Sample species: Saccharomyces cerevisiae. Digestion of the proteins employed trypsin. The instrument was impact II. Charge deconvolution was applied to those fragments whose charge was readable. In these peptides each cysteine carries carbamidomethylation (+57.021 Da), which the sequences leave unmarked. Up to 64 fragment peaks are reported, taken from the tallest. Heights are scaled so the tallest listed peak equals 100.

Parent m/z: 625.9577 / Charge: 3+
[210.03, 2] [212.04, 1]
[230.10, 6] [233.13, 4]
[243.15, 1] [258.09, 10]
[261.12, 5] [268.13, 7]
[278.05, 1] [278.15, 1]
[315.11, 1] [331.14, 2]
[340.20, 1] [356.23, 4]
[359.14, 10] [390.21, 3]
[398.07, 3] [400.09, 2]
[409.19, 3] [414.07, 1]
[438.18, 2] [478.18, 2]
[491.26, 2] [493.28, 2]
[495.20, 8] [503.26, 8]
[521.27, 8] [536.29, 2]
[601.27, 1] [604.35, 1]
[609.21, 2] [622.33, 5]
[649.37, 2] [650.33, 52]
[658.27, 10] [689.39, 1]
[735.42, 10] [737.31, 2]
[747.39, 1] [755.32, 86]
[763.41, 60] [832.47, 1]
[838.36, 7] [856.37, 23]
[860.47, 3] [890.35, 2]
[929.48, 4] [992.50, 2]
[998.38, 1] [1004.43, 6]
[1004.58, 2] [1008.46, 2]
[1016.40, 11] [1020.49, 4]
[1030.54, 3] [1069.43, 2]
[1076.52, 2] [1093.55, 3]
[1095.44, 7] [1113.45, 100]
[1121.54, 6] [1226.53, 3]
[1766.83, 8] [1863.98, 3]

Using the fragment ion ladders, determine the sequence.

The precursor at m/z 625.9577, charge 3+, has a neutral mass of 1874.851 Da.

The y ions, taken from the C-terminus, build up from water plus a proton (19.018):
y2 278.15: +259.13 = a gap that fits K + M (order open)
y3 438.18: +160.03 = C(+57.02)
y4 495.20: +57.02 = G
y5 658.27: +163.07 = Y
y6 755.32: +97.05 = P
y7 856.37: +101.05 = T
y8 1016.40: +160.03 = C(+57.02)
y9 1113.45: +97.05 = P
y10 1226.53: +113.08 = L/I
From the last y ion up to MH+: 649.33 = an open gap

From the N-terminus, the b series, with one proton (1.007) as its origin:
b? 243.15: +242.14 = a gap that fits E + L/I, or K + N (order open)
b? 340.20: +97.05 = P
b? 503.26: +163.06 = Y
b? 650.33: +147.07 = F
b? 763.41: +113.08 = L/I
b? 860.47: +97.06 = P
b? 1020.49: +160.02 = C(+57.02)
b? 1121.54: +101.05 = T

Reading, N- to C-terminus: {242.14}PYFLPCTPYGC{259.13} (unresolved stretches are given as masses). I and L are not distinguished.

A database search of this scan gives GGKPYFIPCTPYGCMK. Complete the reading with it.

242.14: GGK, 242.138 by calculation
259.13: MK, 259.135 by calculation
Whole peptide: calculated 1874.852 Da, measured 1874.851.

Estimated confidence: confident, 99%
Peaks accounted for: [(230.10, "int(PC-CO)"), (243.15, "b(3)"), (258.09, "int(PC)"), (261.12, "y(2)-NH3"), (278.15, "y(2)"), (340.20, "b(4)"), (359.14, "int(PCT)"), (438.18, "y(3)"), (478.18, "y(4)-NH3"), (495.20, "y(4)"), (503.26, "b(5)"), (521.27, "int(PYFI)"), (536.29, "int(KPYF)"), (609.21, "int(PYGCM)"), (622.33, "a(6)"), (650.33, "b(6)"), (658.27, "y(5)"), (735.42, "a(7)"), (755.32, "y(6)"), (763.41, "b(7)"), (832.47, "a(8)"), (838.36, "y(7)-H2O"), (856.37, "y(7)"), (860.47, "b(8)"), (992.50, "a(9)"), (998.38, "y(8)-H2O"), (1016.40, "y(8)"), (1020.49, "b(9)"), (1093.55, "a(10)"), (1095.44, "y(9)-H2O"), (1113.45, "y(9)"), (1121.54, "b(10)"), (1226.53, "y(10)")]